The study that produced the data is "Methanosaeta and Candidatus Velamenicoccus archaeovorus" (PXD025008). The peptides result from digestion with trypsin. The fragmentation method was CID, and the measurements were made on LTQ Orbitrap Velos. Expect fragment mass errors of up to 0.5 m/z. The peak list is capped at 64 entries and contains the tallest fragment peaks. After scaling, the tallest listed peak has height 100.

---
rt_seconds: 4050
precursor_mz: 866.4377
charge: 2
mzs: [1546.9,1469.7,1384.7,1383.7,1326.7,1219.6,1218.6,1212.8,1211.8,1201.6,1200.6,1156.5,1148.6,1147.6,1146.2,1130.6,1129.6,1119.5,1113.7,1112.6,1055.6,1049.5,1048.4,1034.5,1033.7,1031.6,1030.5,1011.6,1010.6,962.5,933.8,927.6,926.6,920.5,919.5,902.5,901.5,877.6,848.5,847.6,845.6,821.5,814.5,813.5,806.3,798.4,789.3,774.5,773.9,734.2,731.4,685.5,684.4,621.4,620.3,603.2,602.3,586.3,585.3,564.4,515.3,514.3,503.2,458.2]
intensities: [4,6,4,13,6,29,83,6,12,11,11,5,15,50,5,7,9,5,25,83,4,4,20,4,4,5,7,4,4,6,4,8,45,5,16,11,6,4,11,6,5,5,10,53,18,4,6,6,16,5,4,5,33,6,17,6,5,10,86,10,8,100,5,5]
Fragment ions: y4 at 514.3 | y5 +A at 585.3 | y6 +V at 684.4 | y7 +E at 813.5 | y8 +L at 926.6 | y9 +W at 1112.6 | y10 +V at 1211.8 | y11 +D at 1326.7 | y12 +G at 1383.7 | y13 +Y at 1546.9 | y13++ at 773.9 | b6 at 620.3 | b7 +W at 806.3 | b8 +L at 919.5 | b9 +E at 1048.4 | b10 +V at 1147.6 | b11 +A at 1218.6 | b5-H2O at 503.2 | b6-H2O at 602.3 | b6-NH3 at 603.2 | b7-NH3 at 789.3 | b8-H2O at 901.5 | b9-H2O at 1030.5 | b10-H2O at 1129.6 | b11-H2O at 1200.6 | b11-NH3 at 1201.6 | y4 iso1 at 515.3 | y5 iso1 at 586.3 | b6 iso1 at 621.4 | y6 iso1 at 685.5 | y7 iso1 at 814.5 | b8 iso1 at 920.5 | y8 iso1 at 927.6 | b9 iso1 at 1049.5 | y9 iso1 at 1113.7 | b10 iso1 at 1148.6 | y10 iso1 at 1212.8 | b11 iso1 at 1219.6 | y12 iso1 at 1384.7
Assignment: GQYGDVWLEVAPLER, near certain, 99%
Modified residues: none; Elemental formula: C79H118N20O24; Precursor mass error: -1.1 ppm; Intensity explained: 86%; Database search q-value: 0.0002; Order taken from the database: G1-Q2, P12-R15